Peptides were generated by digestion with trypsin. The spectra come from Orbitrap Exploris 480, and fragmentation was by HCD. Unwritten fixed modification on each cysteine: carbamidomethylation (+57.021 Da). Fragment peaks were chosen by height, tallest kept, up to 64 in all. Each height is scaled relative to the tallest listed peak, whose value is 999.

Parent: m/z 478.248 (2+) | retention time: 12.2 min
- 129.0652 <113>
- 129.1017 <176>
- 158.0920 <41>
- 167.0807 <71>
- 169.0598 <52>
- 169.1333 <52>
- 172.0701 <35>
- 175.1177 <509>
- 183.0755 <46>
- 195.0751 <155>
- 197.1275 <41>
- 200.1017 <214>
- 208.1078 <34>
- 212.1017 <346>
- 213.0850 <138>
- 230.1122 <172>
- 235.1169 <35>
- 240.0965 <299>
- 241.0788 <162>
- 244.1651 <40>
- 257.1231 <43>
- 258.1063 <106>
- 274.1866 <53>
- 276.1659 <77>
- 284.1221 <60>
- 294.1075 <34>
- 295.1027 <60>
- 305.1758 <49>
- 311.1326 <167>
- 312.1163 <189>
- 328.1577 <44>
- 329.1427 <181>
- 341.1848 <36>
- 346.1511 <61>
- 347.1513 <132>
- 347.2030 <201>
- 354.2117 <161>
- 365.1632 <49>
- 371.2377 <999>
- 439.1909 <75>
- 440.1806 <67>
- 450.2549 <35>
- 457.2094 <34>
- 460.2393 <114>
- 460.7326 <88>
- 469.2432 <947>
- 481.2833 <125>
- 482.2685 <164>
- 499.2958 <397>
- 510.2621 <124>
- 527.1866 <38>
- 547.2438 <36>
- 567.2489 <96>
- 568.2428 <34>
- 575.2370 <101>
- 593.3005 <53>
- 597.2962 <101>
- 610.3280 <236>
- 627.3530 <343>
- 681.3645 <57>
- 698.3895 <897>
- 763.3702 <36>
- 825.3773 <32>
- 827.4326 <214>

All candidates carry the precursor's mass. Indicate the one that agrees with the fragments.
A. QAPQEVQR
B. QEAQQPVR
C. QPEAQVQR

Answer: B
How many b and y ions match? 3 for A, 9 for B and 2 for C.

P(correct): 99%
Marked peaks:
ion	m/z
y1+	175.1177
y2+	274.1866
y3+	371.2377
y4+	499.2958
y5+	627.3530
y6+	698.3895
y7+	827.4326
b2+	258.1063
b3+	329.1427
y1-NH3+	158.0920
y3-NH3+	354.2117
y4-H2O+	481.2833
y4-NH3+	482.2685
y5-NH3+	610.3280
y6-NH3+	681.3645
y6-NH3++	341.1848
b2-H2O+	240.0965
b2-NH3+	241.0788
b3-H2O+	311.1326
b3-NH3+	312.1163
b4-H2O+	439.1909
b5-H2O+	567.2489
b7-H2O+	763.3702
a2+	230.1122
precursor-H2O++	469.2432
internal-PV-CO	169.1333
internal-PV	197.1275
internal-AQ	200.1017
internal-QQ	257.1231
internal-AQQ	328.1577
Probably mixed in: EGGNSYATR [z=2] - y2+ 276.1659, y3+ 347.2030, y4+ 510.2621, y5+ 597.2962, y8+ 825.3773